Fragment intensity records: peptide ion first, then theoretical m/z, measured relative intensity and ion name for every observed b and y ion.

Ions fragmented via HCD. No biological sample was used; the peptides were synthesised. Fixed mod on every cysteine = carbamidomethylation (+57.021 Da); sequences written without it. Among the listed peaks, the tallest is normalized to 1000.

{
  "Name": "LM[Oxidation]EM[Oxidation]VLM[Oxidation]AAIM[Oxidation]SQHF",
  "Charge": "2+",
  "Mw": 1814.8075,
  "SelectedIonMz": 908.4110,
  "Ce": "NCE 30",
  "data": [[1426.653, 100, "y12"], [1279.617, 300, "y11"], [1180.549, 740, "y10"], [1067.465, 670, "y9"], [1038.467, 110, "b9"], [920.429, 890, "y8"], [849.392, 760, "y7"], [778.355, 690, "y6"], [749.357, 270, "b6"], [665.271, 770, "y5"], [636.273, 590, "b5"], [537.205, 690, "b4"], [518.236, 600, "y4"], [431.204, 110, "y3"], [390.169, 750, "b3"], [303.145, 1000, "y2"], [261.127, 880, "b2"]]
}

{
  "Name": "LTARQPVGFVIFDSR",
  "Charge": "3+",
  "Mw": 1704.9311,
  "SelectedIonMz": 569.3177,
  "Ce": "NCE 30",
  "data": [[1182.699, 10, "b11"], [1136.610, 20, "y10"], [1069.615, 230, "b10"], [1039.557, 20, "y9"], [970.547, 460, "b9"], [940.489, 630, "y8"], [883.467, 80, "y7"], [823.478, 340, "b8"], [796.931, 220, "y14^2"], [766.457, 140, "b7"], [746.407, 280, "y13^2"], [736.399, 360, "y6"], [710.888, 10, "y12^2"], [637.330, 1000, "y5"], [570.336, 300, "b5"], [535.311, 60, "b10^2"], [524.246, 660, "y4"], [485.777, 150, "b9^2"], [442.277, 50, "b4"], [412.243, 50, "b8^2"], [383.732, 40, "b7^2"], [377.178, 140, "y3"], [334.198, 110, "b6^2"], [319.169, 60, "y5^2"], [286.176, 20, "b3"], [285.672, 80, "b5^2"], [262.151, 670, "y2"], [215.139, 80, "b2"], [175.119, 40, "y1"]]
}

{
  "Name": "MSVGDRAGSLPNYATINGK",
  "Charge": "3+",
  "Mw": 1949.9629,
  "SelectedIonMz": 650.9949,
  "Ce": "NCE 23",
  "data": [[1185.568, 45, "b12"], [977.505, 318, "y9"], [974.472, 591, "b10"], [910.469, 295, "y18^2"], [880.452, 91, "y8"], [866.952, 295, "y17^2"], [861.388, 91, "b9"], [817.418, 386, "y16^2"], [788.908, 23, "y15^2"], [766.409, 114, "y7"], [710.338, 23, "b14^2"], [674.819, 91, "b13^2"], [603.346, 182, "y6"], [593.288, 91, "b12^2"], [545.798, 45, "y10^2"], [536.266, 45, "b11^2"], [532.309, 114, "y5"], [489.256, 1000, "y9^2"], [487.740, 91, "b10^2"], [318.177, 23, "y3"], [219.080, 114, "b2"]]
}

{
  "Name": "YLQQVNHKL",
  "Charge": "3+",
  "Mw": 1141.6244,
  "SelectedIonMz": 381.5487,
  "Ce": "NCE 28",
  "data": [[866.484, 128, "y7"], [738.426, 641, "y6"], [610.367, 564, "y5"], [533.272, 103, "b4"], [511.299, 641, "y4"], [490.288, 1000, "y8^2"], [433.746, 615, "y7^2"], [405.213, 179, "b3"], [397.256, 513, "y3"], [369.716, 77, "y6^2"], [305.687, 103, "y5^2"], [277.155, 282, "b2"], [260.197, 539, "y2"], [256.153, 77, "y4^2"], [132.102, 103, "y1"]]
}

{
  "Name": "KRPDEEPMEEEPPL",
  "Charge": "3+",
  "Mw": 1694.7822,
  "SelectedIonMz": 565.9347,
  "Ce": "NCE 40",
  "data": [[1241.547, 40, "b10"], [1112.504, 100, "b9"], [983.461, 100, "b8"], [852.421, 50, "b7"], [755.368, 310, "b6"], [734.325, 10, "b12^2"], [685.798, 100, "b11^2"], [626.326, 100, "b5"], [621.277, 140, "b10^2"], [556.756, 160, "b9^2"], [497.283, 130, "b4"], [492.234, 110, "b8^2"], [426.714, 240, "b7^2"], [382.256, 10, "b3"], [378.188, 30, "b6^2"], [326.207, 590, "y3"], [285.203, 70, "b2"], [229.155, 1000, "y2"], [132.102, 50, "y1"]]
}